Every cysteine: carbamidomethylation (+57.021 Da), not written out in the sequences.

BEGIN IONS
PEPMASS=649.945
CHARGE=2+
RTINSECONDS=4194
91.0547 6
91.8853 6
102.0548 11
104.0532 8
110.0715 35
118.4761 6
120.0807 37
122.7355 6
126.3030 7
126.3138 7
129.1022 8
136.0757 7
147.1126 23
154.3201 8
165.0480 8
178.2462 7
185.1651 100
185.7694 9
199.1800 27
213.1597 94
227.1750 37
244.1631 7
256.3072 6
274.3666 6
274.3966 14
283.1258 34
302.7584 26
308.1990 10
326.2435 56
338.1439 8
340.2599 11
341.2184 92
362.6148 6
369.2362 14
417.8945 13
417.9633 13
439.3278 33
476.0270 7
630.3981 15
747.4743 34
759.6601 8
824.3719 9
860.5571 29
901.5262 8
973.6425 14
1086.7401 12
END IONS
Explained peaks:
  147.1126 y1
  244.1631 y2
  341.2184 y3
  747.4743 y7
  860.5571 y8
  973.6425 y9
  213.1597 b2
  326.2435 b3
  439.3278 b4
  129.1022 y1-H2O
  185.1651 a2
  199.1800 internal IL-CO
  227.1750 internal IL
  308.1990 internal PPL
  340.2599 internal ILI
Sequence: VILILVPPLPPK
ID confidence: confident, 99%
Modified residues: none
Backbone bonds with an ion: 7 of 11

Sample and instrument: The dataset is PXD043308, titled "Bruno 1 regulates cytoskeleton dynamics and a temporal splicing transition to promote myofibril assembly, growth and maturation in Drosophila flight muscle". Sample origin: Drosophila melanogaster. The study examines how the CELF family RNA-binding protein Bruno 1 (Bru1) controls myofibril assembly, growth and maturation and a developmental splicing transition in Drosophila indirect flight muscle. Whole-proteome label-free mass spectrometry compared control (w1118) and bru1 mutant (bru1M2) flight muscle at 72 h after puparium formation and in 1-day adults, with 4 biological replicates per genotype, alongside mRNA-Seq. Sample details: material: flight muscle. Protein digestion was performed with trypsin. Instrument and fragmentation method: Q Exactive HF, HCD.